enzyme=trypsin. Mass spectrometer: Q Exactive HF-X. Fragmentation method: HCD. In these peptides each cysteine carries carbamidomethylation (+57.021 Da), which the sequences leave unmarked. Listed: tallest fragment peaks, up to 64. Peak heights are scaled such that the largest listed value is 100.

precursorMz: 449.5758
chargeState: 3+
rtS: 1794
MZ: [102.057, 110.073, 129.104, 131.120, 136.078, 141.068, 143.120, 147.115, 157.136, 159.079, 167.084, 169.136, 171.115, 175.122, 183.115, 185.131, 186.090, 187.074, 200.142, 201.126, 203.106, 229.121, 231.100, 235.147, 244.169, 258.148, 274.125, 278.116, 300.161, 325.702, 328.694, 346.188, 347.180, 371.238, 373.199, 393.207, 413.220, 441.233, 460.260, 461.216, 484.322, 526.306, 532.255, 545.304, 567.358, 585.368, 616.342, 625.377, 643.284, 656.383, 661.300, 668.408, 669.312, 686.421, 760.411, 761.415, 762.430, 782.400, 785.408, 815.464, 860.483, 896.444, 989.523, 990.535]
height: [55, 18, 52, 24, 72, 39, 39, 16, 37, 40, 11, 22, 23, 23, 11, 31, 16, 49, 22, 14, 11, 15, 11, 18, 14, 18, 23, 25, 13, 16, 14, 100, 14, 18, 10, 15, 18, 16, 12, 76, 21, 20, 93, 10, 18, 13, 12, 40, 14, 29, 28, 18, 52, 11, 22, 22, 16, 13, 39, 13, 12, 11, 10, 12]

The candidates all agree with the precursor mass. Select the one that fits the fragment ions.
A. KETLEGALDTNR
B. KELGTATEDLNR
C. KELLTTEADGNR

Candidate C, KELLTTEADGNR. Match counts for b and y ions: 2 for A, 2 for B and 10 for C.

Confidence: 0.99
Marked peaks: 346.188 y3, 532.255 y5, 461.216 y4, 102.057 imm(E), 661.300 y6, 175.122 y1, 484.322 b4, 668.408 b6-H2O, 567.358 b5-H2O, 258.148 b2, 371.238 b3, 643.284 y6-H2O, 585.368 b5, 815.464 b7, 686.421 b6
Probably mixed in: LCVLHEK [z=2] - 147.115 y1, 274.125 b2, 373.199 b3, 413.220 y3, 526.306 y4, 625.377 y5, 785.408 y6